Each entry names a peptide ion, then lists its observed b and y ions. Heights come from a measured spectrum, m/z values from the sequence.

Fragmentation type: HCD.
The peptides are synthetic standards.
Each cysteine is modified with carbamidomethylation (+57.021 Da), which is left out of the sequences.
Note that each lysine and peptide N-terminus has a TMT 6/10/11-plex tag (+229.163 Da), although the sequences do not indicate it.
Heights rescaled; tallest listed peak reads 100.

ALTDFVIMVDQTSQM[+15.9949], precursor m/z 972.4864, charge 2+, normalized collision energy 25
166.053 30 y1+
294.112 46 y2+
381.144 62 y3+
482.192 46 y4+
610.250 13 y5+
630.366 20 b4+
725.277 32 y6+
777.434 15 b5+
824.345 21 y7+
876.503 78 b6+
989.587 100 b7+
1120.627 66 b8+
1219.696 69 b9+
1462.781 17 b11+

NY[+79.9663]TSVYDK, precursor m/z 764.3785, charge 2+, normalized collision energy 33
344.213 16 b1+
376.276 100 y1+
491.303 15 y2+
587.243 12 b2+
654.366 23 y3+
688.290 8 b3+
753.434 8 y4+
775.323 6 b4+
840.466 9 y5+
874.391 10 b5+
941.514 8 y6+
1037.454 7 b6+
1152.481 34 b7+
1184.544 4 y7+

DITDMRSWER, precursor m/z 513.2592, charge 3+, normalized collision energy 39
175.119 19 y1+
304.162 2 y2+
345.197 11 b1+
367.191 1 y5++
432.711 100 y6++
458.281 6 b2+
481.252 2 b6++
490.241 3 y3+
524.768 1 b7++
559.329 4 b3+
577.273 11 y4+
597.290 5 y9++
617.808 2 b8++
674.356 35 b4+
682.329 3 b9++